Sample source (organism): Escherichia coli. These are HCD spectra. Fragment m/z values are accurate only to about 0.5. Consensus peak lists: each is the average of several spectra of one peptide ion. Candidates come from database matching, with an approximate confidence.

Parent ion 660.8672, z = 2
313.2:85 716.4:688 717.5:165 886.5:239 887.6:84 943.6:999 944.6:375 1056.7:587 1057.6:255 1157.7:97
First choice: YTLGAVNSVIQR, probability 90%
PTMs: none | Molecular formula: C58H97N17O18 | Taxon: Escherichia coli
Identified fragments: {"y6": 716.4, "y6 M+1": 717.5, "y8": 886.5, "y8 M+1": 887.6, "y9": 943.6, "y9 M+1": 944.6, "y10": 1056.7, "y10 M+1": 1057.6, "y11": 1157.7}